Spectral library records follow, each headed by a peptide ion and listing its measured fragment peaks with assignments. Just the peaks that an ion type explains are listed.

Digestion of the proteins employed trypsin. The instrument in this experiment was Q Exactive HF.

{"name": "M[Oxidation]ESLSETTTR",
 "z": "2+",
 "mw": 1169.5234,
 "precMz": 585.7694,
 "productMz": [102.055,112.087,158.092,175.119,213.087,249.090,259.073,276.166,277.085,346.105,364.116,478.261,553.767,607.305,694.335,807.420,894.451,1023.492],
 "rel": [16.8,12.9,15.8,100.0,20.0,29.7,18.0,10.1,35.2,11.1,15.5,24.1,18.4,17.0,68.7,35.3,57.8,11.5],
 "assignment": ["immonium E","immonium R-NH3","y1-NH3","y1","b2-CH4SO","a2","b2-H2O","y2","b2","b3-H2O","b3","y4","prec-CH4SO++","y5","y6","y7","y8","y9"]}
Probability: 0.99

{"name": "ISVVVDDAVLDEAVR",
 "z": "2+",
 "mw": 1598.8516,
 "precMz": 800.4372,
 "productMz": [102.055,173.128,175.118,183.112,201.122,282.180,286.175,300.155,300.191,474.268,702.375,872.487,987.508,1102.536,1201.603,1300.671],
 "rel": [23.2,32.8,100.0,25.4,89.3,81.5,21.0,18.4,35.4,26.0,31.2,23.5,23.0,57.7,52.3,25.3],
 "assignment": ["immonium E","a2","y1","b2-H2O","b2","b3-H2O","int(SVV)","int(EAV)","b3","y4","y6","y8","y9","y10","y11","y12"]}
Probability: 0.99